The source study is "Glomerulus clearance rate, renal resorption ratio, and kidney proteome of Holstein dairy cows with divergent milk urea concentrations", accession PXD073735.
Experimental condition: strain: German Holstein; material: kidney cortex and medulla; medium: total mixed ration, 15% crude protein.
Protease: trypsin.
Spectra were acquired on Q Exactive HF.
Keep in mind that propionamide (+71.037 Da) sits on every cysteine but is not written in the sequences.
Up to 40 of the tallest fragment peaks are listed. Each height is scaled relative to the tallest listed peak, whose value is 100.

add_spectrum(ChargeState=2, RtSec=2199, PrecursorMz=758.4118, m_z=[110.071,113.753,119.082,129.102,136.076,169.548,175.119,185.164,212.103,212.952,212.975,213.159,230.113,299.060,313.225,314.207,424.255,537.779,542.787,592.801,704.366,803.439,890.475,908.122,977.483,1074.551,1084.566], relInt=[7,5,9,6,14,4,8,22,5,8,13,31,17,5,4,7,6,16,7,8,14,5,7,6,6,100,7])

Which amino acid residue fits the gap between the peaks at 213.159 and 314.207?
The spacing comes out at 101.048. That corresponds to threonine (T), residue mass 101.048.

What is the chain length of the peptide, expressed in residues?
15 amino acid residues.

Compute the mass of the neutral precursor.
Mass (neutral) 1514.809 Da, computed as (m/z − 1.00728) × 2.

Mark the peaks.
[(175.119, "y1"), (185.164, "a2"), (212.103, "int TQ-H2O"), (213.159, "b2"), (230.113, "int TQ"), (314.207, "b3"), (424.255, "b4-H2O"), (537.779, "y11²⁺"), (592.801, "y12-H2O²⁺"), (704.366, "y7"), (803.439, "y8"), (890.475, "y9"), (1074.551, "y11")]

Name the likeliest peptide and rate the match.
VLTQPSSVSGSLGQR
Est. probability: 99%

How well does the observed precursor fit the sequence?
Theoretical m/z = 758.4099, thus error = +2.5 ppm.

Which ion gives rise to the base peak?
Ion y11 is the peak at m/z 1074.551: the last 11 residues (PSSVSGSLGQR), charge 1+.

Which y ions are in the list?
y1, y7, y8, y9 and y11.

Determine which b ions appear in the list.
b2 and b3.